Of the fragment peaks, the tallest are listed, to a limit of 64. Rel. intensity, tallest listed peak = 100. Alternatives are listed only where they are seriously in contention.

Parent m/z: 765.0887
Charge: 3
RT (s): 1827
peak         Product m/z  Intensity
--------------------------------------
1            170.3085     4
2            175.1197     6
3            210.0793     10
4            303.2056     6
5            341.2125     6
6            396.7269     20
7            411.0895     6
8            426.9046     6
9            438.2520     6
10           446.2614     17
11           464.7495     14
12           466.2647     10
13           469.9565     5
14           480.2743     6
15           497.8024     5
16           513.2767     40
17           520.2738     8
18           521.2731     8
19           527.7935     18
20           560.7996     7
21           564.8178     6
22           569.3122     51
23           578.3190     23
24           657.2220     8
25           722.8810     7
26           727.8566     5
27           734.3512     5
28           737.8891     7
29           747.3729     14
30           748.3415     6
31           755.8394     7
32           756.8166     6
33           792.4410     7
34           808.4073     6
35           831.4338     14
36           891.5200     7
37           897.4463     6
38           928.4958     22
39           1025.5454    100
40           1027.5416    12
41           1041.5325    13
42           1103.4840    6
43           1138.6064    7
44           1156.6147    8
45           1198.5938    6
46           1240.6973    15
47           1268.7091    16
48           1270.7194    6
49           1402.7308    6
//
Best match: GRPK(cam)APQVYTIPPPKEQMAK (0.15) or (cam)-GRPKAPQVYTIPPPKEQMAK (0.15) or something else (0.70)
Measured neutral mass: 2292.244 Da
Ions assigned (first sequence):
396.7269 → b7^2
446.2614 → b8^2
464.7495 → y8^2
513.2767 → y9^2
527.7935 → b9^2
569.3122 → b10-H2O^2
578.3190 → b10^2
792.4410 → b7
831.4338 → y7
891.5200 → b8
928.4958 → y8
1025.5454 → y9
1268.7091 → b11
1402.7308 → y12

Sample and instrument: The biological source of the sample is Mus musculus. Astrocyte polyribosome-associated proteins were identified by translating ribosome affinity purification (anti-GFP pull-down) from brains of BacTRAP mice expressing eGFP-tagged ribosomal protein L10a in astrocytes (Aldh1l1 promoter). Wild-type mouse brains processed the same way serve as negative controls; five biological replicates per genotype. The protease used was trypsin. Fragment spectra were generated by HCD and measured on Q Exactive HF.